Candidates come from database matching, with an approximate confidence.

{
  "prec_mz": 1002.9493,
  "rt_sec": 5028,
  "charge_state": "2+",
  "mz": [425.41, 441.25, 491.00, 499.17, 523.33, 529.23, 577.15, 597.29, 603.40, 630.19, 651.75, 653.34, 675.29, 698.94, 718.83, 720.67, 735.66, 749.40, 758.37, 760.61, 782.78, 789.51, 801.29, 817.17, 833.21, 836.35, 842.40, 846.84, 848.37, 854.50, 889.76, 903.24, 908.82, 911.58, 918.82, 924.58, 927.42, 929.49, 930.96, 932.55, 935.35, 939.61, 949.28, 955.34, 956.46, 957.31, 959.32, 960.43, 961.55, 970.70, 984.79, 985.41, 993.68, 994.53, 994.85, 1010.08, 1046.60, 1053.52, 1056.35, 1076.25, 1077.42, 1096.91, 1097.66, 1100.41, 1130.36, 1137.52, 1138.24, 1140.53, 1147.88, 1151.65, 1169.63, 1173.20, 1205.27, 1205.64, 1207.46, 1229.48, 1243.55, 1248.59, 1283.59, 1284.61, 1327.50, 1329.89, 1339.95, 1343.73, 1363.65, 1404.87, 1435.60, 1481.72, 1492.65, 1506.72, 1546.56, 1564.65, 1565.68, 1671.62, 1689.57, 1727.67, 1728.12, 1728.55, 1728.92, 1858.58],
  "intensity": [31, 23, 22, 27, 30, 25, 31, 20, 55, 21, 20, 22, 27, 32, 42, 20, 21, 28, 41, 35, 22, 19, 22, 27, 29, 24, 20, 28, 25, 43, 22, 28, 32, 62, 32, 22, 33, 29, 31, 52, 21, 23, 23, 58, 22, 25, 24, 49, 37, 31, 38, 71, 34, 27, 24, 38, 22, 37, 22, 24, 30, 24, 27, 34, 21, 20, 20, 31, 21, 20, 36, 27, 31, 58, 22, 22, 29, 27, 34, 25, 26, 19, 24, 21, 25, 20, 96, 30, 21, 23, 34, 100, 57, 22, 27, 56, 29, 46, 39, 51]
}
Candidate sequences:
1. LAEQAERYDEMVEYMK (prob. 0.99)
PTMs: none; Calculated monoisotopic mass: 2003.8969 Da; Matched intensity: 21%; Backbone bonds with an ion: 9 of 15; Organism: Prymnesium parvum
Fragment assignments: 441.25 = y3 | 603.40 = b10++ | 782.78 = b13++ or y12++ | 929.49 = y7 | 993.68 = parent-H2O++ | 1205.64 = b10 | 1207.46 = y9 | 1363.65 = y10 | 1435.60 = b12 | 1492.65 = y11 | 1564.65 = b13 | 1565.68 = b13 13C | 1727.67 = b14 | 1858.58 = b15

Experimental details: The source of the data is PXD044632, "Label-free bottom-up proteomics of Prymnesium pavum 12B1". Taxonomy: Prymnesium parvum. The sample: strain: 12B1; material: lyophilized cell pellet; extract: tryptic peptides (urea/SDS lysate). The protease here was trypsin. For these measurements the instrument was Orbitrap Fusion and fragmentation was done by CID. Fragment masses are of low resolution, good to about 0.5 m/z.